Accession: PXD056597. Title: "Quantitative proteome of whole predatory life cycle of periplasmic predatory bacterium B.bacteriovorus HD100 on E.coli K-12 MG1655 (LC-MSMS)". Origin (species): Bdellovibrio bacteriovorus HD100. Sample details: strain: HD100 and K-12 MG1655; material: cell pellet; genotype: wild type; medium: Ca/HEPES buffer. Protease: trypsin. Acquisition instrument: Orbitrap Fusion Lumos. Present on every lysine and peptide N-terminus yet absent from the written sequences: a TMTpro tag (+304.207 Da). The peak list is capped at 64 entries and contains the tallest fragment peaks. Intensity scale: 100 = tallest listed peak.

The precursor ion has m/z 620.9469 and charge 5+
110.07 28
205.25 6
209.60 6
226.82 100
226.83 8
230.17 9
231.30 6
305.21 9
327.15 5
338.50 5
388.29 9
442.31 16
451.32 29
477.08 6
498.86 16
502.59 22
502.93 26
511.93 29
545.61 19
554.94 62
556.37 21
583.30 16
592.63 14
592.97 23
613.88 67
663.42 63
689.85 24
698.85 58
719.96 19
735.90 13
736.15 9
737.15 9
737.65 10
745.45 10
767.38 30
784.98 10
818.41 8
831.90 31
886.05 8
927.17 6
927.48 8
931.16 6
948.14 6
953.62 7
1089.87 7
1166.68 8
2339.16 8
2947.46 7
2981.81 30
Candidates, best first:
#1 IDEENRFSTHELVDDLKK, 99%
Modified residues: only the fixed ones; Calculated monoisotopic mass: 3099.7022 Da; Precursor error: -1.3 ppm; Explained intensity: 57%; Cleavages seen: 9 of 17; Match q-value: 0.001; Taxon: Bdellovibrio bacteriovorus; Measured neutral mass: 3099.698 Da
Labelled peaks: 110.07: immonium H; 305.21: intact tag; 442.31: y(2)^2; 451.32: y(1); 498.86: y(3)^2; 511.93: b(10)^3; 554.94: b(11)^3; 556.37: y(4)^2; 592.63: b(12)^3; 592.97: b(12)^3 isotope; 613.88: y(5)^2; 663.42: y(6)^2; 689.85: b(9)-18^2; 698.85: b(9)^2; 719.96: y(7)^2; 767.38: b(10)^2; 831.90: b(11)^2